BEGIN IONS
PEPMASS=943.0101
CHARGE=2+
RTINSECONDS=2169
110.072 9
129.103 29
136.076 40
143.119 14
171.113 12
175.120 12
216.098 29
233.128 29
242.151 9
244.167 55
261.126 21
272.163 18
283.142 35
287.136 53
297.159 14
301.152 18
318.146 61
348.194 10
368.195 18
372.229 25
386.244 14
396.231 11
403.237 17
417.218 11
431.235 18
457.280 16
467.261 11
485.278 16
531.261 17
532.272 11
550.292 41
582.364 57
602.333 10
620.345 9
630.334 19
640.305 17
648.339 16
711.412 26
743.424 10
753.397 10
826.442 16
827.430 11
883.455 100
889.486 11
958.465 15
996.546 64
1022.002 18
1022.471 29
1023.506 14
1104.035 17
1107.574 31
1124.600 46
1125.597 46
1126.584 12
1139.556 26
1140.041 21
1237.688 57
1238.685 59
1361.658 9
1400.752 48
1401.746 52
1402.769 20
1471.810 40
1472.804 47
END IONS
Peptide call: GGVSIAYLQIGDEPIGAPK
How sure: confident, 99%
Elemental formula: C85H137N21O27 | Theoretical neutral mass: 1883.9993 Da | Explained intensity: 64% | Bond coverage: 12 of 18 | Residues whose order the peaks leave open: G1-S4, P14-I15, G16-A17, P18-K19
Fragment matches: y2 +PK at 244.167 | y4 +GA at 372.229 | y6 +PI at 582.364 | y7 +E at 711.412 | y8 +D at 826.442 | y9 +G at 883.455 | y10 +I at 996.546 | y11 +Q at 1124.600 | y12 +L at 1237.688 | y13 +Y at 1400.752 | y14 +A at 1471.810 | b4 at 301.152 | b6 +IA at 485.278 | b7 +Y at 648.339 | b9 +LQ at 889.486 | y1-H2O at 129.103 | y11-NH3 at 1107.574 | b4-H2O at 283.142 | b5-H2O at 396.231 | b6-H2O at 467.261 | b7-H2O at 630.334 | b8-H2O at 743.424 | a6 at 457.280 | a7 at 620.345 | int(IG-CO) at 143.119 | int(IG) at 171.113 | int(LQ) at 242.151 | int(SIA) at 272.163 | int(IAY) at 348.194 | Y immonium at 136.076 | y11 13C at 1125.597 | y12 13C at 1238.685 | y13 13C at 1401.746 | y14 13C at 1472.804

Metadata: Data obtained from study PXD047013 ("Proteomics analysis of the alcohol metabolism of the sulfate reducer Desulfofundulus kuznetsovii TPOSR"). organism=Desulfofundulus sp. TPOSR. Sample conditions: strain: TPOSR (DSM 110707); genome: GCF_011393055.1; material: cells; treatment: lactate (20 mM) as electron donor; time: mid-exponential phase. Proteolytic enzyme: trypsin. Precursors were fragmented using HCD; instrument: Orbitrap Exploris 480.